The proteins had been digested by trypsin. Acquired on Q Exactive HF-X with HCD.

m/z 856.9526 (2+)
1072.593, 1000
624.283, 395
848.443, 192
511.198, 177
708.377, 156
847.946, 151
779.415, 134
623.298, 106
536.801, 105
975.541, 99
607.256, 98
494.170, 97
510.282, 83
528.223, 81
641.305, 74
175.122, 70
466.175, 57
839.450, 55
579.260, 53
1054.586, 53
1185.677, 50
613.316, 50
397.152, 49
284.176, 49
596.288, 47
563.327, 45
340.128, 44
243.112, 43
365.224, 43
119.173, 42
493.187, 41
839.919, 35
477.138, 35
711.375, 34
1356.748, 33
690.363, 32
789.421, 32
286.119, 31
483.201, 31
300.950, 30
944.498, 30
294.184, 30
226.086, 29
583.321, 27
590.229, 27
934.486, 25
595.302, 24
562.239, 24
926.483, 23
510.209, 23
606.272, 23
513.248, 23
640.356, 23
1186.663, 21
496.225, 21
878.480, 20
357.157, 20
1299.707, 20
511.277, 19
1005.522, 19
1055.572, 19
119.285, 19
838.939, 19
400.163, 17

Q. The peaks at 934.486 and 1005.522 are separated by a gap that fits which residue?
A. A gap of 71.036 fits alanine (A), residue mass 71.037.

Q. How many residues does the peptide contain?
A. The peptide is 16 residues long.

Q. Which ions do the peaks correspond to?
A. [(284.176, "y2"), (708.377, "y6"), (779.415, "y7"), (878.480, "y8"), (975.541, "y9"), (1072.593, "y10"), (536.801, "y10^2+"), (1185.677, "y11"), (1356.748, "y13"), (243.112, "b2"), (357.157, "b3"), (528.223, "b5"), (641.305, "b6"), (934.486, "b9"), (1005.522, "b10"), (690.363, "y6-18"), (1054.586, "y10-18"), (1055.572, "y10-17"), (226.086, "b2-17"), (340.128, "b3-17"), (397.152, "b4-17"), (510.209, "b5-18"), (511.198, "b5-17"), (623.298, "b6-18"), (624.283, "b6-17"), (613.316, "a6"), (847.946, "parent-18^2+"), (848.443, "parent-17^2+"), (286.119, "internal NNG"), (294.184, "internal PPV"), (365.224, "internal PPVA"), (400.163, "internal NNGN"), (563.327, "internal PPVAPT")]

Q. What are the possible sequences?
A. QNNGNIPPVAPTPEHK (0.99)

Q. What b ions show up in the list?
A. b2, b3, b5, b6, b9 and b10.

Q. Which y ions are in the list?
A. y2, y6, y7, y8, y9, y10, y11 and y13.